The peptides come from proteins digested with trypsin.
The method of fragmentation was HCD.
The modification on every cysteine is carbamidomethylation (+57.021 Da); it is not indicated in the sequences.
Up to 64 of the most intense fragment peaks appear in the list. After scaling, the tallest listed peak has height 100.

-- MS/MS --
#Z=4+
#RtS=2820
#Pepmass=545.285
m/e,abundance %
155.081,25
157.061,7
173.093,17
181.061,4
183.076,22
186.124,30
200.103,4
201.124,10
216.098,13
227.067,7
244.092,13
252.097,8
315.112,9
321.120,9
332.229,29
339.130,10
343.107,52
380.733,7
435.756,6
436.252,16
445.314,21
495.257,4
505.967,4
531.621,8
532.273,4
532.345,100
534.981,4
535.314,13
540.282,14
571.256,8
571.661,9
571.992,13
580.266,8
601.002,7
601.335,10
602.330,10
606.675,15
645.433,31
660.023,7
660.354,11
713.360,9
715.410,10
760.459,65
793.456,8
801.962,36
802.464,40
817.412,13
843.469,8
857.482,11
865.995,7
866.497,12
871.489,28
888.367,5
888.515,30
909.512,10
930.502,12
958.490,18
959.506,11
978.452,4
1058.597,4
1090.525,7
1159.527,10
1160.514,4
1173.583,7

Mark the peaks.
173.09 a2; 183.08 b2-18; 186.12 GK internal; 201.12 IS internal; 216.10 SQ internal; 244.09 QD internal; 332.23 y3; 343.11 b3-18; 380.73 y7^2; 435.76 y8-18^2; 436.25 y8-17^2; 445.31 y4; 505.97 y14^3; 532.35 y5; 534.98 y15^3; 580.27 b11-18^2; 606.68 y17^3; 645.43 y6; 660.02 y18^3; 660.35 y18^3 iso1; 760.46 y7; 793.46 y15-17^2; 801.96 y15^2; 802.46 y15^2 iso1; 857.48 y16-17^2; 866.00 y16^2; 866.50 y16^2 iso1; 871.49 y8-17; 888.37 b8-18; 888.52 y8; 909.51 y17^2; 1159.53 b11-18; 1160.51 b11-17

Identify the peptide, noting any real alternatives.
EACSQSSRLTGLQDISIGKK (prob. 99%)

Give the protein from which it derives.
Zinc finger protein 445 (ZNF445, P59923), residues 957 to 976.

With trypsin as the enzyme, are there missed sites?
Yes; the enzyme missed 2, after R8 and K19.

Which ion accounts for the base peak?
m/z 532.345 represents y5, namely the last 5 residues (SIGKK), charge 1+.

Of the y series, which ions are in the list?
y3, y4, y5, y6, y7, y8, y14, y15, y16, y17 and y18.